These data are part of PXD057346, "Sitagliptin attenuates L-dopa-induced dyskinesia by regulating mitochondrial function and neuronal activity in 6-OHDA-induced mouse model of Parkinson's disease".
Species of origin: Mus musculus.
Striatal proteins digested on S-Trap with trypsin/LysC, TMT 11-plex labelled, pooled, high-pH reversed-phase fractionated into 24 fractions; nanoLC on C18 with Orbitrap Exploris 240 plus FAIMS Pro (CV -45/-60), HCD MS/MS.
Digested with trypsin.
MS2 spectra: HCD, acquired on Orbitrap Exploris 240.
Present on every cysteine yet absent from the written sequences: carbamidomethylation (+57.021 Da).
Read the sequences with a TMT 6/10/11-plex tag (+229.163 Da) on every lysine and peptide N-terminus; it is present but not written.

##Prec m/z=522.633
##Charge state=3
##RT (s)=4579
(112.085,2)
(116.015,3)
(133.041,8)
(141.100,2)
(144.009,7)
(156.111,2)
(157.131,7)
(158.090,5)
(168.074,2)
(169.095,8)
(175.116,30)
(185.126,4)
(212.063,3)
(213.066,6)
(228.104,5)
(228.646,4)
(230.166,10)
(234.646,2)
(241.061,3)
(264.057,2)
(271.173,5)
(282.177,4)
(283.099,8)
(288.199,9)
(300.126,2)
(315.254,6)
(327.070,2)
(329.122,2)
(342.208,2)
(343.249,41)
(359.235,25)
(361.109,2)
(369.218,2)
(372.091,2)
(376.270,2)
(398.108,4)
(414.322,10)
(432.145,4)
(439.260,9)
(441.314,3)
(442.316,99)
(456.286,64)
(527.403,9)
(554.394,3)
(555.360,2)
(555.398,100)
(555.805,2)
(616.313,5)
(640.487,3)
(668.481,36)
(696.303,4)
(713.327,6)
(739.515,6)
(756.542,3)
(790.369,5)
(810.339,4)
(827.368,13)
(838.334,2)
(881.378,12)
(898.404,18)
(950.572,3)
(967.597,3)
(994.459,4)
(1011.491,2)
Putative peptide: LVILANN[-17.0265]CPALR, probability 75%
Explained peaks:
112.085 imm R-17
133.041 imm C(cam)
141.100 internal PA-28
157.131 internal LA-28
158.090 y1-17
169.095 internal PA
175.116 y1
185.126 internal LA
212.063 internal NN[-17.0265]
228.646 y4^2
230.166 tag ion
271.173 y2-17
282.177 internal PAL
283.099 internal ANN[-17.0265]
288.199 y2
315.254 a1
329.122 internal CPA
342.208 y3-17
343.249 b1
359.235 y3
372.091 internal NN[-17.0265]C
414.322 a2
439.260 y4-17
442.316 b2
456.286 y4
527.403 a3
555.398 b3
616.313 y5
640.487 a4
668.481 b4
696.303 y6-17
713.327 y6
739.515 b5
810.339 y7-17
827.368 y7
881.378 y8-17
898.404 y8
950.572 b7
994.459 y9-17
1011.491 y9